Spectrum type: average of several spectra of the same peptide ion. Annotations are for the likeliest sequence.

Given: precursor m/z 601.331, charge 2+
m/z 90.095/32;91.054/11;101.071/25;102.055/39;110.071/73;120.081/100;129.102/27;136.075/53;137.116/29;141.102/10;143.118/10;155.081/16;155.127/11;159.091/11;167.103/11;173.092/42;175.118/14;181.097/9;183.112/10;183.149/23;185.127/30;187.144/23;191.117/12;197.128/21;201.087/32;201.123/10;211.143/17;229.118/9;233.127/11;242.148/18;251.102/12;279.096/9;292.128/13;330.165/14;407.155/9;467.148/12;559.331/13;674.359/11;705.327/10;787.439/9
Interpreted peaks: {"155.127": "y1 +K[Label:13C(6)15N(2)]", "559.331": "y4 +YQL", "674.359": "y5 +D", "787.439": "y6 +L", "201.087": "b2 +AE", "137.116": "y1-H2O", "173.092": "a2", "330.165": "TLD internal", "407.155": "DYQ internal", "101.071": "Imm-Q", "102.055": "Imm-E", "136.075": "Imm-Y"}
Proposed peptides:
1) AEITLDYQLK[Label:13C(6)15N(2)], probability 0.99
Chemical formula: C48[13C]6H88N10[15N]2O18
Calculated monoisotopic mass: 1200.6482 Da
Intensity explained: 34%
Backbone bonds with an ion: 5 of 9
Protein match: Peroxiredoxin OsmC (osmC, P0C0L2)
Protein positions: 133-142

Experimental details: Species: Escherichia coli. Acquired with HCD fragmentation.